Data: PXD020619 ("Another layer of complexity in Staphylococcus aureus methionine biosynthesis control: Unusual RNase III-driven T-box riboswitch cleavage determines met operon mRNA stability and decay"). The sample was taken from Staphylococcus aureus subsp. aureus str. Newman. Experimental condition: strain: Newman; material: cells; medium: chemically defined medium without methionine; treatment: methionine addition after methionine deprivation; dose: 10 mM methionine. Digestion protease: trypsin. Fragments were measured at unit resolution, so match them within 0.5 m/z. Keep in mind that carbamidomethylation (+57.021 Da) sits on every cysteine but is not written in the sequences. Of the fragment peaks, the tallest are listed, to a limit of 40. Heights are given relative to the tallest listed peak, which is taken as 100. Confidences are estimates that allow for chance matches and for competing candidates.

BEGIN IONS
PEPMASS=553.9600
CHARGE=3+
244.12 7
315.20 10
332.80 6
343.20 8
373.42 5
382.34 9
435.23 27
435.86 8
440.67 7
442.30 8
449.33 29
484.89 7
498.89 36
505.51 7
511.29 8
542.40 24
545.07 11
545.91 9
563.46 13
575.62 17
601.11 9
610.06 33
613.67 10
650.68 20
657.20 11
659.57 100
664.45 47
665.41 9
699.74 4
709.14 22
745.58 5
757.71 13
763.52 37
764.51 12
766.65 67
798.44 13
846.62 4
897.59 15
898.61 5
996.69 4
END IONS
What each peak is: 449.33 is y_4, 563.46 is y_5 +N, 664.45 is y_6 +T, 332.80 is y_6 2+, 763.52 is y_7 +V, 382.34 is y_7 2+, 610.06 is y_11 2+, 659.57 is y_12 2+ +V, 709.14 is y_13 2+ +V, 766.65 is y_14 2+ +D, 244.12 is b_3 +GAD, 343.20 is b_4 +V, 442.30 is b_5 +V, 798.44 is b_8 +NNK, 897.59 is b_9 +V, 996.69 is b_10 +V, 498.89 is b_10 2+, 745.58 is y_7-H2O, 601.11 is y_11-H2O 2+, 757.71 is b_15 2+ or y_14-H2O 2+, 665.41 is y_6 13C, 764.51 is y_7 13C, 898.61 is b_9 13C
Call: GADVVNNKVVTNSNTK
Chance of being right: 0.99
Modified residues: none
Theoretical neutral mass: 1658.8588 Da
Intensity explained: 73%
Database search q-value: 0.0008
Order not shown by the fragments: G1-A2, N6-K8, S13-K16